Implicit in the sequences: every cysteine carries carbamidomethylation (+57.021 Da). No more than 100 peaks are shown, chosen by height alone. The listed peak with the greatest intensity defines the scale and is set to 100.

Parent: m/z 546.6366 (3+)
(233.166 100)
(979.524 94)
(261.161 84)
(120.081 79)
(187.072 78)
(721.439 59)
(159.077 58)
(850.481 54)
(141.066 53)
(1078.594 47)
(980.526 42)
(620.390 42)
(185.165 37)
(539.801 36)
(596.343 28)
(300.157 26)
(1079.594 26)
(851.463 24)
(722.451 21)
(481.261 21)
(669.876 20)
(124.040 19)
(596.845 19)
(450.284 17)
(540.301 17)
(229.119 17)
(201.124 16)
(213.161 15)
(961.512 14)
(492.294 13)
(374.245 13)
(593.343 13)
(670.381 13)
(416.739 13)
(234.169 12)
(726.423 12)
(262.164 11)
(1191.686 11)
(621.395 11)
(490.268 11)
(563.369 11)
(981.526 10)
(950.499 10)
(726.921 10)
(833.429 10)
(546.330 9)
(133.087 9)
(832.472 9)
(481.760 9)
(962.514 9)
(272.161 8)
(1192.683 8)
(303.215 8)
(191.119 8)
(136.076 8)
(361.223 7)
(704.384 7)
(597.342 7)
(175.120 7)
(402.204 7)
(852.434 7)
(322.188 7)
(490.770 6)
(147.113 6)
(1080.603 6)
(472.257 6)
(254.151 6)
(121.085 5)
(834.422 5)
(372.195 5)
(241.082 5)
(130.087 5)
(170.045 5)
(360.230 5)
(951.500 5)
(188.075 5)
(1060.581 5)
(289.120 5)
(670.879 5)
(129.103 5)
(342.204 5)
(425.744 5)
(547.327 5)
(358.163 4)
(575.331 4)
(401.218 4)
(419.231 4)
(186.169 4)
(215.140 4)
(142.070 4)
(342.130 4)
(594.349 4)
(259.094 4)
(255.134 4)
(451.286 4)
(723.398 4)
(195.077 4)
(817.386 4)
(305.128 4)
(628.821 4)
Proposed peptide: GELFLVEETGLFRK [almost certain]
Monoisotopic mass: 1636.8825 Da | Matched intensity: 81% | Bonds covered: 12 of 13 | Taxon: Homo sapiens | Observed mass: 1636.888 Da | Residues the ladder does not order: G1-E2
Matched peaks: 120.081 (F immonium); 121.085 (F immonium iso1); 129.103 (y1-H2O); 130.087 (y1-NH3); 147.113 (y1); 159.077 (a2); 185.165 (int LV-CO); 186.169 (int LV-CO iso1); 187.072 (b2); 188.075 (b2 iso1); 201.124 (int VE-CO); 213.161 (int LV); 229.119 (int VE); 233.166 (int LF-CO); 234.169 (int LF-CO iso1); 241.082 (int EE-H2O); 259.094 (int EE); 261.161 (int LF); 262.164 (int LF iso1); 272.161 (a3); 300.157 (b3); 303.215 (y2); 342.204 (int LVE); 358.163 (int VEE); 360.230 (int FLV); 361.223 (y6²⁺); 374.245 (int LFL); 416.739 (y7-H2O²⁺); 419.231 (int TGLF); 425.744 (y7²⁺); 450.284 (y3); 451.286 (y3 iso1); 481.261 (y8-H2O²⁺); 481.760 (y8-H2O²⁺ iso1); 490.268 (y8²⁺); 490.770 (y8²⁺ iso1); 539.801 (y9²⁺); 540.301 (y9²⁺ iso1); 563.369 (y4); 596.343 (y10²⁺); 596.845 (y10²⁺ iso1); 597.342 (y10²⁺ iso2); 620.390 (y5); 621.395 (y5 iso1); 669.876 (y11²⁺); 670.381 (y11²⁺ iso1); 670.879 (y11²⁺ iso2); 721.439 (y6); 726.423 (y12²⁺); 726.921 (y12²⁺ iso1); 832.472 (y7-H2O); 850.481 (y7); 961.512 (y8-H2O); 962.514 (y8-H2O iso1); 979.524 (y8); 980.526 (y8 iso1); 981.526 (y8 iso2); 1060.581 (y9-H2O); 1078.594 (y9); 1079.594 (y9 iso1); 1080.603 (y9 iso2); 1191.686 (y10); 1192.683 (y10 iso1)

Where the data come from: Sample origin: Homo sapiens. The proteins underwent trypsin digestion. The peptide ions were fragmented by HCD.